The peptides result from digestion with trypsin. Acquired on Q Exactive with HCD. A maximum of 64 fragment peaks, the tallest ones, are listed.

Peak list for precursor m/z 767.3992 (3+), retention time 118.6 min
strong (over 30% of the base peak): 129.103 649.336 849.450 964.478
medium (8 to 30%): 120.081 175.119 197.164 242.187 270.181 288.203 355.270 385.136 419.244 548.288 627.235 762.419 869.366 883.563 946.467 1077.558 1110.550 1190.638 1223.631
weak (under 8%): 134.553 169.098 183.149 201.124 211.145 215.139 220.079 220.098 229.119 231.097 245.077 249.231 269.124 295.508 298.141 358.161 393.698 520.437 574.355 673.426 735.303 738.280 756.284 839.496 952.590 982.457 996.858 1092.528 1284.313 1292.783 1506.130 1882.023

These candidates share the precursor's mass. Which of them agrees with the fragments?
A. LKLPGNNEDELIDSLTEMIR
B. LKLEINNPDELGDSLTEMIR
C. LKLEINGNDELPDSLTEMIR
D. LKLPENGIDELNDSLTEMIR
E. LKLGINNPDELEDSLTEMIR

Answer: A
Matched fragment ions of the b and y series: 14 for A, 10 for B, 10 for C, 10 for D and 10 for E.

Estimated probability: 98%
Ion assignments: 964.478 (y8), 649.336 (y5), 849.450 (y7), 1077.558 (y9), 242.187 (b2), 175.119 (y1), 1223.631 (b11), 548.288 (y4), 1110.550 (b10), 419.244 (y3), 762.419 (y6), 355.270 (b3), 627.235 (PGNNED internal), 1190.638 (y10), 288.203 (y2), 946.467 (y8-H2O), 1092.528 (b10-H2O), 229.119 (ID internal), 183.149 (LP-CO internal), 245.077 (ED internal), 269.124 (PGN internal), 215.139 (LT internal), 231.097 (TE internal), 201.124 (SL internal), 211.145 (LP internal), 358.161 (DEL internal)